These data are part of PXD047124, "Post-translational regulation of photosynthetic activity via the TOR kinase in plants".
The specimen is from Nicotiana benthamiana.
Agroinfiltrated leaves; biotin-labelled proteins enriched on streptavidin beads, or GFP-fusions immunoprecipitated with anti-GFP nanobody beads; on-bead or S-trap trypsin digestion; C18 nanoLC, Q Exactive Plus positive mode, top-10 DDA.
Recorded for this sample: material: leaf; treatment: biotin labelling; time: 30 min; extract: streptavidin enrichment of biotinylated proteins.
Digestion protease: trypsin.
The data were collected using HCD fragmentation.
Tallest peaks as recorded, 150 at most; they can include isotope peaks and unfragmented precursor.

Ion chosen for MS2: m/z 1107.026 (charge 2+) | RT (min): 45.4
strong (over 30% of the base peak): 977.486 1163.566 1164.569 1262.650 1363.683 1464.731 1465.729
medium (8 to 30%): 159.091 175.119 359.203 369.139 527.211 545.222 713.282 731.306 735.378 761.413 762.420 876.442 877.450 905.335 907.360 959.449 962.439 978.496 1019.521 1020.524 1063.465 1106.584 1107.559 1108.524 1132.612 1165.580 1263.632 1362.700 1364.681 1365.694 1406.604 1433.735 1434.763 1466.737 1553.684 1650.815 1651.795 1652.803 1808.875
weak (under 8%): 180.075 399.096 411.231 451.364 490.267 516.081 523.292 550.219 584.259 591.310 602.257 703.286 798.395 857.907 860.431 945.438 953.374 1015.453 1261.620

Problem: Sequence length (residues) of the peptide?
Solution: The peptide has 20 residues.

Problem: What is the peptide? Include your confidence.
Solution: ESSTGTWTTVWTDGLTSLDR, 0.99

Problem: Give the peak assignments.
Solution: 159.091 W immonium, 175.119 y1+, 490.267 y4+, 545.222 b6-H2O+, 591.310 y5+, 731.306 b7-H2O+, 761.413 y7+, 762.420 y7+ iso1, 876.442 y8+, 877.450 y8+ iso1, 977.486 y9+, 978.496 y9+ iso1, 1163.566 y10+, 1164.569 y10+ iso1, 1165.580 y10+ iso2, 1262.650 y11+, 1363.683 y12+, 1364.681 y12+ iso1, 1365.694 y12+ iso2, 1464.731 y13+, 1465.729 y13+ iso1, 1466.737 y13+ iso2, 1650.815 y14+, 1808.875 y16+

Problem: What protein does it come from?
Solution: Ribulose bisphosphate carboxylase large chain (rbcL, Q3C1J4, Nicotiana sylvestris), residues 60 to 79 (not unique: other genes encoding it, 1).